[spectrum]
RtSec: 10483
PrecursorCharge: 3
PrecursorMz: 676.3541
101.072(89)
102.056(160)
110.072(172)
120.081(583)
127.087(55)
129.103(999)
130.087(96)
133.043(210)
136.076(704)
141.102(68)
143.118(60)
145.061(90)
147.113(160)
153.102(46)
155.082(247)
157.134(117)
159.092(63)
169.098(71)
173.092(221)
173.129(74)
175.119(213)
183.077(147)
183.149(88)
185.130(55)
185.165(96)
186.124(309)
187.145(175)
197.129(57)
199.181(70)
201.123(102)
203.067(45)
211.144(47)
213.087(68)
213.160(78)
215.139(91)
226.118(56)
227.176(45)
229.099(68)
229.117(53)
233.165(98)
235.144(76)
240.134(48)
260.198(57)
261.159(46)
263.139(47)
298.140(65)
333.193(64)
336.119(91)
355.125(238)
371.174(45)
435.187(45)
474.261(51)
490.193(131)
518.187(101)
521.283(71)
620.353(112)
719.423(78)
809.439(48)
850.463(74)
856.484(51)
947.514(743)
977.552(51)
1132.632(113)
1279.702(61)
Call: EAN[+0.9840]GYVLFGKPMVVQFAR
Certainty: 99%
Modified residues: deamidation on N3; Calculated monoisotopic mass: 2026.0346 Da; Bonds covered: 8 of 17; From protein: RNA-binding region-containing protein 3 (RNPC3, Q96LT9); Position in protein: 485-502; Taxon: Homo sapiens; Observed mass: 2026.040 Da
Assigned peaks:
- 175.119: y1
- 521.283: y4
- 620.353: y5
- 719.423: y6
- 850.463: y7
- 947.514: y8
- 474.261: y8^2
- 1132.632: y10
- 1279.702: y11
- 183.077: b2-18
- 355.125: b4-18
- 518.187: b5-18
- 102.056: a1
- 173.092: a2
- 185.165: int VL-28
- 186.124: int GK
- 213.160: int VL
- 229.099: int PM
- 233.165: int LF-28
- 235.144: int YV-28
- 261.159: int LF
- 263.139: int YV
- 333.193: int FGK
- 336.119: int N[+0.9840]GY
- 435.187: int N[+0.9840]GYV
- 101.072: immonium Q
- 120.081: immonium F
- 136.076: immonium Y

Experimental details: Species sampled: Homo sapiens. Recorded for this sample: material: peripheral blood mononuclear cells; treatment: inflammatory stimulation; extract: nuclear proteins; method: Q Exactive LC-MS/MS. Digested with trypsin. Fragmentation = HCD.